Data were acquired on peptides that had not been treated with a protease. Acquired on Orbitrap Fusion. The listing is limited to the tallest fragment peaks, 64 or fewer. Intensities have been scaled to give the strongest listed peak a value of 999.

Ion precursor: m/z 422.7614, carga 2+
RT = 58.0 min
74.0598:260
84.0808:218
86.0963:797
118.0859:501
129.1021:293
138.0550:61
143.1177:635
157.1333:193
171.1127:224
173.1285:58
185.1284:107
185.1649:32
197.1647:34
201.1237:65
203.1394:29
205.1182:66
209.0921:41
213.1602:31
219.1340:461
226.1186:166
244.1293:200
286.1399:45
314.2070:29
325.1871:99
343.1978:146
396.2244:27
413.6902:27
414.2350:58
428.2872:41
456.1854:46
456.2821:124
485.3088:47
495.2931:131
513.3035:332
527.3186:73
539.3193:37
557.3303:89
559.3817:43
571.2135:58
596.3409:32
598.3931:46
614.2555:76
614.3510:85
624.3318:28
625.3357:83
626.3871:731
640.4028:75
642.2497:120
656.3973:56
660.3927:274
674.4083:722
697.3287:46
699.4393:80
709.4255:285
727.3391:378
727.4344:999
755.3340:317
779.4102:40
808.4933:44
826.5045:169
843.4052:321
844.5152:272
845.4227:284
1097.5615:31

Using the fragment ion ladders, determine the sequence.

The precursor's neutral mass is 843.508 Da, given m/z 422.7614 and charge 2+.

With water plus a proton (19.018) as the starting point, the y ladder from the C-terminus reads:
y1 118.0859: +99.0681 = V
y2 219.1340: +101.0481 = T
y? 559.3817: +340.2477 = an unassigned stretch
y? 674.4083: +115.0266 = D
From the last y ion to the whole peptide (MH+): 170.11 = a gap, perhaps A + V, or G + L/I

The b-ion series, read from the N-terminus, with a start of 1.007 (one proton):
b2 171.1127: +170.1054 = a gap, perhaps A + V, or G + L/I
b3 286.1399: +115.0272 = D
b4 414.2350: +128.0951 = K
b5 513.3035: +99.0685 = V
b6 626.3871: +113.0836 = L/I
b7 727.4344: +101.0473 = T
Last b ion to MH+ minus water: 99.07 = V

Result: [170.1054]DKVLTV, incomplete where a mass is shown. Read L as L or I.

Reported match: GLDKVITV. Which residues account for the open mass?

170.1054 Da is GL, whose residues add up to 170.106.
Total: 843.507 Da calculated, 843.508 Da from the precursor.

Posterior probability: 0.99
Peak labels:
m/z 118.0859: y1 +V
m/z 219.1340: y2 +T
m/z 559.3817: y5 +KVI
m/z 674.4083: y6 +D
m/z 171.1127: b2 +GL
m/z 286.1399: b3 +D
m/z 414.2350: b4 +K
m/z 513.3035: b5 +V
m/z 626.3871: b6 +I
m/z 727.4344: b7 +T
m/z 201.1237: y2-H2O
m/z 314.2070: y3-H2O
m/z 656.3973: y6-H2O
m/z 396.2244: b4-H2O
m/z 495.2931: b5-H2O
m/z 709.4255: b7-H2O
m/z 143.1177: a2
m/z 485.3088: a5
m/z 598.3931: a6
m/z 699.4393: a7
m/z 844.5152: prec
m/z 185.1649: int(VI-CO)
m/z 213.1602: int(VI)
m/z 244.1293: int(DK)
m/z 343.1978: int(DKV)
m/z 456.2821: int(LDKV)
m/z 74.0598: T immonium
m/z 84.0808: K-NH3 immonium
m/z 86.0963: L/I immonium